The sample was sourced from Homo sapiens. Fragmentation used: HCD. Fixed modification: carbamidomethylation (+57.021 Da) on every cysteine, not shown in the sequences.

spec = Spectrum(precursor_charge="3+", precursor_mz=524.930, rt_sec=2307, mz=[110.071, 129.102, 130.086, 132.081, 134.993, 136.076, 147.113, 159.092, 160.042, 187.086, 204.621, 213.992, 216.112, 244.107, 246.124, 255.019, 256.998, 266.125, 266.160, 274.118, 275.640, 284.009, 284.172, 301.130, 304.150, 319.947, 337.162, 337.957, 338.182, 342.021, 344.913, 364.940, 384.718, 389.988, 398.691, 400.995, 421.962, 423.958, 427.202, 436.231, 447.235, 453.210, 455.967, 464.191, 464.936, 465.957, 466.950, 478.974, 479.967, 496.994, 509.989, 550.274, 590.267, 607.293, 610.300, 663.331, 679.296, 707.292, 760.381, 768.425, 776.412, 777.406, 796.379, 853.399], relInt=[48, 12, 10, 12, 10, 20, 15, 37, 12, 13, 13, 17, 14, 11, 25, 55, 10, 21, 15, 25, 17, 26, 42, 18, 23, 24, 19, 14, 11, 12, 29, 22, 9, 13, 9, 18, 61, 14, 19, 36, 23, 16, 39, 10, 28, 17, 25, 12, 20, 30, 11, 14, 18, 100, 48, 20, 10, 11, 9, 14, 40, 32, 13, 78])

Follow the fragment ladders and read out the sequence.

Given a precursor m/z of 524.930 and a charge of 3+, the neutral mass equals 1571.768 Da.

y ladder (C-terminus first), start = water + proton (19.018):
y1 147.113: +128.095 = K
y2 284.172: +137.059 = H
y3 447.235: +163.063 = Y
y4 610.300: +163.065 = Y
y5 796.379: +186.079 = W
y6 853.399: +57.020 = G
From the final y ion to the full peptide (MH+): 719.38 = a gap that this step does not resolve

b ions: N-terminus first, starting mass one proton (1.007):
b2 266.125: +265.118 = a gap that could be H + Q
b3 337.162: +71.037 = A
b4 436.231: +99.069 = V
b5 550.274: +114.043 = N
b6 607.293: +57.019 = G
b8 777.406: +170.113 = a gap that could be A + V, or G + L/I

Between the cleavages of b 607.293 and y 853.399, by the precursor mass: 113.09 = L/I

So far the sequence reads [265.118]AVNGLGWYYHK, with masses in place of the unread parts. Any L could be I.

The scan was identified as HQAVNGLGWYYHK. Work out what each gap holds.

265.118 Da is HQ, whose residues add up to 265.117.
Whole peptide: calculated 1571.763 Da, measured 1571.768.

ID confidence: 99%
Labelled peaks:
| m/z | ion |
|---|---|
| 110.071 | H immonium |
| 129.102 | y(1)-H2O |
| 130.086 | y(1)-NH3 |
| 136.076 | Y immonium |
| 147.113 | y(1) |
| 159.092 | W immonium |
| 216.112 | internal GW-CO |
| 244.107 | internal GW |
| 266.125 | b(2) |
| 266.160 | y(2)-H2O |
| 275.640 | b(5)^2+ |
| 284.172 | y(2) |
| 301.130 | internal YH |
| 304.150 | b(6)^2+ |
| 337.162 | b(3) |
| 398.691 | y(5)^2+ |
| 427.202 | y(6)^2+ |
| 436.231 | b(4) |
| 447.235 | y(3) |
| 464.191 | internal YYH |
| 550.274 | b(5) |
| 590.267 | b(6)-NH3 |
| 607.293 | b(6) |
| 610.300 | y(4) |
| 760.381 | b(8)-NH3 |
| 777.406 | b(8) |
| 796.379 | y(5) |
| 853.399 | y(6) |